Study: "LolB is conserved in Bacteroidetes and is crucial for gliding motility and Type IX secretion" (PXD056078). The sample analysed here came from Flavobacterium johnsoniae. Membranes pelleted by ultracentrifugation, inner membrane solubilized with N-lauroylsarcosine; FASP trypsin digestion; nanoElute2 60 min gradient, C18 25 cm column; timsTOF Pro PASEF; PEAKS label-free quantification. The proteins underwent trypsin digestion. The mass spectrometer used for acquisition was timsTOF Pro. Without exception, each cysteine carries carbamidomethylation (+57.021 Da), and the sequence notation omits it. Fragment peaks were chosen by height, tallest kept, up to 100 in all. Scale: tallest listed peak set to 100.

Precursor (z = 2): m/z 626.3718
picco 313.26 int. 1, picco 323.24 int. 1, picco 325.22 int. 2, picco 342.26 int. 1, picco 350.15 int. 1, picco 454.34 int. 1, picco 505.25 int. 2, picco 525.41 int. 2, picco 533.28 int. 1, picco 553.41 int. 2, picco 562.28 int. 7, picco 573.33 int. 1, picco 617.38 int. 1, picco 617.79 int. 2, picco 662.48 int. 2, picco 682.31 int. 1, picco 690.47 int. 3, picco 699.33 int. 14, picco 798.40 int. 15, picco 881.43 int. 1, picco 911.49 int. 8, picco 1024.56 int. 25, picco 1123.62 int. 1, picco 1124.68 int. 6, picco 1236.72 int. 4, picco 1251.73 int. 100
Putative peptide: KVLLVHGWSGR (prob. 0.99)
Chemical formula: C58H94N18O13
Monoisotopic mass: 1250.7248 Da
Error: +3.4 ppm
Explained intensity: 41%
Cleavages seen: 7 of 10
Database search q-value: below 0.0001
Source protein: Lysophospholipase, alpha-beta hydrolase superfamily (SAMN05444388_115113, A0A1M5V390)
Precursor neutral mass: 1250.729 Da
Residues whose order the peaks leave open: W8-R11
Annotation: y(4) at 505.25, y(5) at 562.28, y(6) at 699.33, y(7) at 798.40, y(8) at 911.49, y(9) at 1024.56, y(10) at 1123.62, b(4) at 454.34, b(5) at 553.41, b(6) at 690.47, y(6)-NH3 at 682.31, b(3)-H2O at 323.24, a(3) at 313.26, a(5) at 525.41, parent-H2O^2 at 617.38